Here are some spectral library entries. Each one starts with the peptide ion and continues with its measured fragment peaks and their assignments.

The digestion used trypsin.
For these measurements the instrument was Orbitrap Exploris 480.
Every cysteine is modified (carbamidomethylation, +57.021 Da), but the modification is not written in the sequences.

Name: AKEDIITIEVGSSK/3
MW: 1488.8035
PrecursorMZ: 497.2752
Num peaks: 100
110.071 5
120.081 7
129.102 25 y1-H2O
130.086 4 y1-NH3
136.076 3
147.113 9 y1
169.134 2
171.113 2
173.128 2
175.119 3
183.113 7 b2-NH3
187.144 27 internal IT-CO
197.128 2 internal IT-H2O
197.165 2
200.140 7 b2
201.123 4 internal DI-CO
211.108 2
215.139 14 internal IT
216.135 3 y2-H2O
229.119 3 internal DI
234.145 16 y2
240.134 2 internal KE-H2O
243.134 8 internal IE
245.077 5 internal ED
258.144 2 internal KE
268.130 3 internal EVG-H2O
285.229 2
286.140 4 internal EVG
311.171 2 b3-H2O
312.155 2 b3-NH3
313.187 2
313.222 2
321.176 11 y3
321.694 3
327.214 2
329.182 3 b3
337.151 2
340.150 2 internal EDI-H2O
342.178 2
342.203 2 internal DII
344.181 6 internal TIE
355.161 5 internal KED-H2O
358.161 10 internal EDI
360.184 6 y4-H2O
373.171 3 internal KED
378.198 49 y4
401.165 2
414.271 2
424.182 2
425.239 2
426.199 3 b4-H2O
442.194 2
442.268 3
444.209 21 b4
459.257 5 y5-H2O
468.247 2
469.324 2
471.245 3 internal EDII
477.266 65 y5
486.256 10 internal KEDI
512.274 2
514.248 15
516.290 2
527.248 2
529.297 23 a5
539.281 4 b5-H2O
540.271 2 b5-NH3
545.256 3
554.282 3
557.292 64 b5
570.291 3
572.292 2
588.298 35 y6-H2O
606.309 100 y6
625.293 3
627.334 2
640.330 11
642.384 7 a6
646.317 3
658.341 11
670.377 23 b6
676.375 3
701.383 3 y7-H2O
719.392 45 y7
719.472 2
728.391 2
743.428 4 a7
753.414 23 b7-H2O
771.424 33 b7
795.397 3
802.430 6 y8-H2O
820.440 59 y8
838.499 7
867.497 2
884.510 5 b8
890.507 2
915.519 2 y9-H2O
1013.549 4 b9
1169.829 2
1483.465 2
Conf.: high

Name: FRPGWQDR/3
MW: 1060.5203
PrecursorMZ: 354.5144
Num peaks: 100
110.071 23
112.087 9 imm(R-NH3)
116.071 10
120.081 94 imm(F)
129.102 100
130.065 30
130.086 35
132.081 8
136.076 33
141.102 7
143.118 50
147.113 49
155.081 10
159.092 52 imm(W)
167.082 8
169.134 9
170.060 13
171.113 11
175.119 64 y1
177.102 10
181.061 9
181.097 7
187.087 7
187.144 31
197.129 8
204.134 17
209.092 6
215.139 12
218.150 7
223.108 6
225.099 8
231.113 5
233.132 12
235.108 8
244.109 7
244.165 5
245.129 7
249.124 8
260.198 17
267.000 8
272.161 8
273.120 6 y2-NH3
285.010 28
287.151 79 b2-NH3
290.146 29 y2
292.187 8
304.677 10
305.180 11
311.146 11
313.167 8
313.191 11
315.177 15
317.219 8
331.234 14
337.187 8
341.161 10 internal PGW
359.204 29
379.175 7
379.682 8 y6²⁺
382.219 7
384.150 5
400.193 6 y3-H2O
401.178 54 y3-NH3
418.204 74 y3
423.200 34
428.260 31
430.254 10 a4
444.316 8
445.322 13
446.262 17
450.246 11
457.734 14 y7²⁺
458.254 45 b4
469.267 6
472.287 48
484.726 6
492.260 20
496.276 7
497.262 7 internal RPGW
503.282 5
533.255 5
536.284 30
552.315 9
566.340 10
569.331 32
593.117 4
604.285 9 y4
607.346 69
616.336 89 a5
642.380 49
644.277 7 y5-NH3
644.335 8 b5
661.303 24 y5
741.330 5 y6-NH3
758.359 6 y6
800.358 5
863.509 5
871.391 5
897.432 16 y7-NH3
968.451 5
Conf.: high

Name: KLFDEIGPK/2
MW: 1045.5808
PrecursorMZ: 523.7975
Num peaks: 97
110.071 4
120.081 10 imm(F)
127.087 2 internal GP-CO
129.102 57 y1-H2O
130.086 3 y1-NH3
136.076 11
141.102 2
147.113 6 y1
155.081 2 internal GP
166.086 2
169.097 2
169.134 1
175.119 2
183.113 1
186.124 9
187.144 4
197.129 3
197.165 8
200.140 3
201.124 1
209.129 1
212.103 1
213.087 1
214.119 4
214.191 2 a2
215.139 2 internal EI-CO
224.176 3 b2-H2O
226.155 3 y2-H2O
228.135 1
231.149 2
233.165 1
237.123 2
242.186 4 b2
243.134 1 internal EI
244.166 11 y2
245.077 2 internal DE
246.182 2
249.098 1
258.145 2
263.103 2 internal FD
267.110 1
276.155 1
283.177 2 y3-H2O
285.156 1
297.156 1
301.187 25 y3
306.160 1
310.213 1
358.160 1 internal DEI
361.153 2
371.244 2 b3-H2O
375.224 1
376.187 2 internal LFD
389.255 1 b3
392.146 5 internal FDE
414.271 13 y4
439.257 5
449.312 4
477.234 1
488.308 2
504.281 2 b4
505.229 4 internal LFDE
538.321 2
543.314 10 y5
562.252 2
569.304 8
632.336 2
633.323 3 b5
658.340 18 y6
669.334 1
683.346 2
684.349 3
684.428 11
685.411 2
708.297 1
718.411 1 a6
731.345 2
746.410 1 b6
767.466 5
768.388 1
787.401 2 y7-H2O
803.433 4 b7
805.408 100 y7
820.250 1
821.382 4
830.416 3
832.466 2
833.422 5
877.524 1
900.480 2 b8
918.492 76 y8
928.476 6
932.468 2
935.273 1
941.516 1
1029.564 15
1046.588 28 parent
Conf.: high

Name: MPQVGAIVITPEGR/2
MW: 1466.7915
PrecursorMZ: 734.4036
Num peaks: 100
110.071 3
115.087 3
120.081 17
129.102 6
130.086 3
136.076 44
147.113 6
166.086 3
175.119 6 y1
183.150 4
185.092 3
185.128 2
187.071 3
187.144 3
193.098 3
200.139 4
201.106 3 a2
201.124 3
205.097 2
211.144 3
214.119 3
223.108 6
226.119 10
228.135 3 internal VGA
232.141 3 y2
233.129 13
235.108 4
248.635 4
251.103 6
261.124 8
263.103 12
310.140 5
325.187 8 internal PQV
326.171 5
357.159 13 b3
371.239 3
379.201 8
389.145 2
399.210 18
407.155 2
426.166 8
428.232 5 a4
453.247 3 internal PQVGA
455.191 3
456.228 7 b4
458.236 8 y4
473.204 4
495.186 2
513.196 4
513.248 3 b5
542.265 8
555.298 4
559.284 9 y5
566.328 2 internal PQVGAI
570.219 4
581.351 3
584.288 4 b6
609.346 8
610.337 3
626.375 3
641.397 2
669.384 3
672.368 14 y6
689.332 7
697.372 2 b7
706.365 3
707.351 5
724.374 100
742.444 4
771.436 27 y7
803.377 10
821.428 23
832.472 3
842.412 3
884.522 22 y8
918.403 18
955.555 9 y9
956.491 19
984.490 66
996.500 2
998.509 3
1002.603 5
1012.579 66 y10
1047.444 8
1069.578 3
1086.449 7
1097.576 5
1103.483 3
1104.467 58
1111.649 34 y11
1127.527 3
1134.495 5
1154.585 4
1217.551 22
1221.688 3 y12-H2O
1222.681 3 y12-NH3
1239.708 14 y12
1256.573 8
1336.769 18 y13
1380.609 3
Conf.: high

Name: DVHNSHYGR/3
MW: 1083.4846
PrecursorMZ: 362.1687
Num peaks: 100
110.071 82 imm(H)
112.087 7 imm(R-NH3)
115.086 3
120.080 3
123.011 23
127.086 4
129.102 57
130.086 23
136.076 18 imm(Y)
147.113 26
152.111 3
155.093 4
156.077 5
166.061 7
175.119 19 y1
183.149 4
187.108 27 a2
199.605 6
207.088 3
209.103 4
213.087 8
221.103 17
224.606 5
232.141 7 y2
233.132 6
242.607 8
246.182 5
248.161 10
249.098 19
251.047 28
252.110 8
267.110 14
272.136 78
285.160 7
286.865 5
301.130 9
303.214 12
312.192 5
326.825 7
343.209 40
352.117 8
353.135 5
353.697 8
356.844 4
367.171 5 y6²⁺
371.203 24
372.196 6
395.204 21 y3
414.246 41
423.153 3
424.222 3
430.240 5
432.257 3
436.735 4
440.225 7
440.287 3
458.235 11
458.297 32
480.219 3
481.288 3
483.222 4
483.268 5
484.204 3
490.227 2
491.255 4
494.260 2
498.269 3
501.278 23
520.170 2
527.236 10
532.262 4 y4
561.277 12
575.212 20
575.305 6
586.221 5
587.282 2
593.320 3
596.303 3
619.293 13 y5
697.315 3
715.327 9 y6-H2O
723.276 22
723.403 10
725.354 6
726.256 4
733.332 18 y6
743.285 3
744.303 4
761.390 33
835.426 7
852.384 4 y7-H2O
854.450 5
870.396 44 y7
871.473 54
889.484 100
939.419 14
945.510 14
963.519 23
1067.515 71
1084.525 9
Conf.: high

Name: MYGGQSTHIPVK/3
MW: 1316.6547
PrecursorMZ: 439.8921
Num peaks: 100
110.071 16 imm(H)
115.050 9 internal GG
119.049 3
120.081 7
129.066 3
129.102 38 y1-H2O
130.086 31 y1-NH3
132.077 6
136.076 85 imm(Y)
146.060 3
147.113 58 y1
148.076 6
156.077 3
169.133 14 internal PV-CO
175.119 3
181.061 3
186.087 5 internal GQ
187.062 5
193.097 8 internal YG-CO
197.128 15 internal PV
199.071 3
211.145 3 internal IP
215.139 3
216.098 7 internal QS
221.092 13 internal YG
222.095 41
225.098 3
236.621 4
239.114 3 internal TH
243.109 7 internal GGQ
246.181 17 y2
251.151 6 internal HI
267.117 100 a2
278.114 4 internal YGG
285.119 3
294.157 3
295.111 6 b2
295.140 6
297.191 3 y5²⁺
325.223 3 y3-H2O
326.146 15 internal STH
330.140 3 internal GGQS
343.234 100 y3
349.172 3
352.198 6 internal THI
371.109 9
393.680 3
407.234 3
407.677 3
411.235 3
420.216 3
437.179 4
446.259 7 y8-H2O²⁺
455.763 3
456.318 21 y4
464.218 3
472.235 4
494.765 4
511.226 5
540.253 8
550.237 5
564.238 3
568.247 19
569.304 5
585.304 3 y11-NH3²⁺
593.375 10 y5
593.816 10 y11²⁺
596.318 5
624.308 10
632.336 4
653.335 19
661.431 8
662.323 3
662.436 13
663.320 6
664.310 10
678.283 18
681.331 49
694.425 14 y6
703.316 5
713.294 4
731.311 22
763.372 4
773.469 5
778.383 5
779.396 3
781.456 50 y7
816.400 8
839.422 5
844.393 17
877.451 12
891.576 3
892.491 17 y8-NH3
941.446 3
966.539 28 y9
1006.548 10
1023.560 67 y10
1040.521 3
1169.947 3
1187.626 4
Conf.: high